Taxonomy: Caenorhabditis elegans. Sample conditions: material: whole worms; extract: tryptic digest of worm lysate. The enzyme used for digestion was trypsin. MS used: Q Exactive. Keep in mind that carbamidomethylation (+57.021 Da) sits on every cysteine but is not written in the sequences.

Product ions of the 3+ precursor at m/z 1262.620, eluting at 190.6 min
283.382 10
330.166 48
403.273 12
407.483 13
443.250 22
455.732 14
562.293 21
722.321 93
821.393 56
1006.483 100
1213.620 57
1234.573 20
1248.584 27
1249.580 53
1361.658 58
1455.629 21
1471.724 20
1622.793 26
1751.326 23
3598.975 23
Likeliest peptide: SEIIIFDDSDVKSAVASAMLANFLNQGQVCTNATR
Estimated confidence: 0.90
PTMs: only the fixed ones | Elemental formula: C161H261N45O56S2 | Cleavages seen: 10 of 34 | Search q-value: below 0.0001 | Protein match: Aldehyde dehydrogenase domain-containing protein (alh-12, Q7Z1Q3) | Protein positions: 264-298 | Species: Caenorhabditis elegans
Annotated peaks: 330.166 -> b3 | 443.250 -> b4 | 562.293 -> y5 | 722.321 -> y6 | 821.393 -> y7 | 1006.483 -> y9 | 1234.573 -> b11 | 1248.584 -> y11 | 1361.658 -> y12 | 1622.793 -> y14